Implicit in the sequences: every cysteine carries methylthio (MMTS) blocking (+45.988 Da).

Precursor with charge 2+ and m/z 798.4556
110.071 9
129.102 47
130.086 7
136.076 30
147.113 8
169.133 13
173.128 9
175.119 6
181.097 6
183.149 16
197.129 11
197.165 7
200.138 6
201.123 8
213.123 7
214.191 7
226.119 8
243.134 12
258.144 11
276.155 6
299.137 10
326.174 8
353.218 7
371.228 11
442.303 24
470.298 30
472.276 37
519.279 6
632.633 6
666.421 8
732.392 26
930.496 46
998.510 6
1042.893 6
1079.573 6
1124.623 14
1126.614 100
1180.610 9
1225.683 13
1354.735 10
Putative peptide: KIEVPVPTPYPVEK
Confidence: 0.99
Mods: none | Chemical formula: C76H122N16O21 | Monoisotopic mass: 1594.8970 Da | Precursor mass error: -0.2 ppm | Bonds covered: 8 of 13 | Source protein: Titin-like (LOC103505019, A0A1S4E664) | Protein positions: 525-538 | Taxon: Diaphorina citri | Order not fixed by the main ion series: K1-I2, P5-V6, P7-T8, P9-Y10, P11-V12
Peak identities: {"y_1 +K": 147.113, "y_2 +E": 276.155, "y_4 +PV": 472.276, "y_6 +PY": 732.392, "y_8 +PT": 930.496, "y_10 +PV": 1126.614, "y_11 +V": 1225.683, "y_12 +E": 1354.735, "b_3 +KIE": 371.228, "b_4 +V": 470.298, "b_6 +PV": 666.421, "y_1-H2O": 129.102, "y_1-NH3": 130.086, "y_2-H2O": 258.144, "b_3-H2O": 353.218, "a_2": 214.191, "a_4": 442.303, "internal-VP-CO": 169.133, "internal-VP": 197.129, "internal-IE": 243.134, "imm(Y)": 136.076}

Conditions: Sample origin: Diaphorina citri. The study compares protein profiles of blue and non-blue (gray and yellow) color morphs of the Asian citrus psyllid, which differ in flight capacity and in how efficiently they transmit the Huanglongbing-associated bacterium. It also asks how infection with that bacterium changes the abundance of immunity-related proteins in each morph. The peptides result from digestion with trypsin. Tandem mass spectra were obtained on Q Exactive.